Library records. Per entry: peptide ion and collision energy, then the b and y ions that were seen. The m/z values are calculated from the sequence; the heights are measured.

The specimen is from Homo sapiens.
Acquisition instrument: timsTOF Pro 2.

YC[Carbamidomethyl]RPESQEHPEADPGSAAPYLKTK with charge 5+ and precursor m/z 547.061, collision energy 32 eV
248.160|39 y2
375.231|29 y6++
376.255|26 y3
489.340|36 y4
594.249|37 b9++
642.775|27 b10++
652.403|10 y5
706.298|7 b5
707.296|28 b11++
742.815|35 b12++
749.456|67 y6
800.328|100 b13++
820.493|22 y7
877.365|33 b15++
891.530|15 y8
921.388|19 b7
978.562|12 y9
1035.583|22 y10
1050.431|11 b8
1187.490|24 b9

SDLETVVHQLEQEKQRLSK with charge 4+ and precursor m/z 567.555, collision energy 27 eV
316.150|59 b3
631.389|52 y5
645.309|100 b6
744.377|99 b7
762.418|85 y12++
811.952|47 y13++
861.487|55 y14++
912.010|86 y15++
976.532|70 y16++

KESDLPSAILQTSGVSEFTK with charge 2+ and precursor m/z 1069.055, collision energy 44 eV
248.160|100 y2
395.229|68 y3
460.204|55 b4
573.288|89 b5
854.425|35 y8
941.494|68 b9
1054.578|82 b10
1083.532|45 y10
1283.684|22 b12

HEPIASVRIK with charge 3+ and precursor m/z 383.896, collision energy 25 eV
267.109|82 b2
318.161|63 b6++
364.162|45 b3
416.298|39 y3
477.246|41 b4
602.398|65 y5
673.436|100 y6
786.520|64 y7

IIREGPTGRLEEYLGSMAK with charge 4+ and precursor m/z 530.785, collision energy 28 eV
349.190|43 y3
383.277|28 b3
385.199|30 y7++
436.222|23 y4
490.785|40 b9++
493.244|68 y5
512.319|27 b4
569.341|27 b5
606.328|28 y6
611.849|35 b11++
676.370|100 b12++
677.345|18 y12++
727.869|24 y13++
757.902|62 b13++
776.395|22 y14++
814.444|26 b14++
886.471|23 b16++
898.434|15 y8

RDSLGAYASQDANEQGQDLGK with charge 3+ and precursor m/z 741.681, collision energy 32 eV
373.196|61 y7++
382.190|57 b7++
417.709|68 b8++
432.245|57 y4
494.738|66 y9++
529.273|34 b5
530.257|78 y10++
560.304|39 y5
582.768|46 b11++
587.770|57 y11++
600.310|100 b6
617.325|24 y6
618.286|46 b12++
651.800|83 y12++
675.308|32 b13++
695.316|69 y13++
739.829|42 b14++
745.384|36 y7
763.373|28 b7
803.858|49 b15++
832.369|34 b16++
834.410|52 b8
874.427|68 y8
921.442|41 b9
988.469|36 y9
1049.501|6 b10
1164.528|18 b11
1235.565|82 b12
1302.592|37 y12
1389.624|31 y13
1478.651|30 b14

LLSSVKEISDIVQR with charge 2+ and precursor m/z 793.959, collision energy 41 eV
227.175|49 b2
401.239|67 b4
500.308|56 b5
515.330|69 y4
628.403|50 b6
717.389|47 y6
757.445|69 b7
830.473|46 y7
870.529|44 b8
957.562|46 b9
959.516|25 y8
1087.611|35 y9
1185.672|65 b11
1186.679|100 y10
1273.711|49 y11
1284.741|44 b12

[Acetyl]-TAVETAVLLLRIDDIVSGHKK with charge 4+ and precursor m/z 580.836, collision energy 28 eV
556.309|38 y10++
556.320|56 y5
634.359|85 y11++
655.389|34 y6
690.902|100 y12++
747.444|99 y13++
803.986|22 y14++
853.520|65 y15++
889.038|65 y16++
939.562|19 y17++
998.527|72 y9
1004.083|38 y18++

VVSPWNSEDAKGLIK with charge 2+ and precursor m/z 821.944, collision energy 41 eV
430.302|52 y4
569.308|67 b5
744.461|44 y7
873.504|100 y8
1074.579|55 y10
1085.490|33 b10
1260.658|93 y11
1383.690|55 b13

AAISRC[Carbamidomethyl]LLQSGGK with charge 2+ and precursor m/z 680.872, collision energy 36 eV
348.188|100 y4
476.246|61 y5
589.330|56 y6
862.445|100 y8
885.497|36 b8
1013.556|31 b9
1157.609|61 b11

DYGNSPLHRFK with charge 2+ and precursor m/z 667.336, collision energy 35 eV
279.098|34 b2
294.181|57 y2
336.119|53 b3
450.162|34 b4
450.282|100 y3
537.194|41 b5
587.341|66 y4
634.247|29 b6
700.425|23 y5
747.331|16 b7
797.478|59 y6
884.390|27 b8
884.510|57 y7
998.553|38 y8
1040.491|27 b9
1055.574|49 y9
1187.559|20 b10
1218.638|19 y10